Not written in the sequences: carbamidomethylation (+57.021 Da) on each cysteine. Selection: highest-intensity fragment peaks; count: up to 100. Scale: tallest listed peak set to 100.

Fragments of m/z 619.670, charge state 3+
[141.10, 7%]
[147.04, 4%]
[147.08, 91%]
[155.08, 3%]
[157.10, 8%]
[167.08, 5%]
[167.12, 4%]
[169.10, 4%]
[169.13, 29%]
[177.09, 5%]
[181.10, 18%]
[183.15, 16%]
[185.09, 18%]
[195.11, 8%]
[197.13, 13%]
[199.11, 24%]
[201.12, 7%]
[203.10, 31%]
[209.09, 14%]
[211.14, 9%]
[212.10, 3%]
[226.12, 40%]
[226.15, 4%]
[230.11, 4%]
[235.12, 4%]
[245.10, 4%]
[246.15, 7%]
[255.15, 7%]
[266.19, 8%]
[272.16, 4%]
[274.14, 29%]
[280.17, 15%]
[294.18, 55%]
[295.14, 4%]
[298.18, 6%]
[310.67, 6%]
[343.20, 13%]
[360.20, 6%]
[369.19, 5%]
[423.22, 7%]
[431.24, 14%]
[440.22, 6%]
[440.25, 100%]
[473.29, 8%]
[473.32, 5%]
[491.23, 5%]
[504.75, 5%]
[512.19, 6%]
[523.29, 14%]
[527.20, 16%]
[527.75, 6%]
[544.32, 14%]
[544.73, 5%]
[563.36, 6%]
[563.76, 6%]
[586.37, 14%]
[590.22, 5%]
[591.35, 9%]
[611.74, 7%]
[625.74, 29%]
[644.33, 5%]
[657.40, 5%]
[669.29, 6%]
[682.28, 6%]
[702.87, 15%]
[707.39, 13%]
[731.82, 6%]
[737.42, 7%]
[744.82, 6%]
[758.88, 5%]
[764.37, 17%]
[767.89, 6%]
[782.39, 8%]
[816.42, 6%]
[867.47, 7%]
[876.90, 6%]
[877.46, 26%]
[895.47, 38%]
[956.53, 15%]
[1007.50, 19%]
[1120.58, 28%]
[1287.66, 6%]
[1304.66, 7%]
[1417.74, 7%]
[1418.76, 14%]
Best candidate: LPPHVYSTPQPSLPPVQ (near certain, 99%)
Modified residues: none | Share of listed intensity explained: 45% | Bonds covered: 10 of 16 | Source protein: Protein PRRC1 (Prrc1, Q3UPH1) | Measured neutral mass: 1855.988 Da
Assigned peaks:
147.08	y1
183.15	a2
211.14	b2
246.15	y2
280.17	internal PSL-18
294.18	internal PPV
298.18	internal PSL
343.20	y3
423.22	y4-17
431.24	internal PPHV
440.25	y4
523.29	internal PQPSL
544.32	b5
591.35	internal PSLPPV
707.39	b6
737.42	y7
867.47	a8
877.46	b8-18
895.47	b8
1120.58	b10
1304.66	b12
1417.74	b13

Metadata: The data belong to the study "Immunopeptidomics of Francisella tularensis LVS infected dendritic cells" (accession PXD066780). Enzyme: none (no digestion step). Spectrometer: Q Exactive.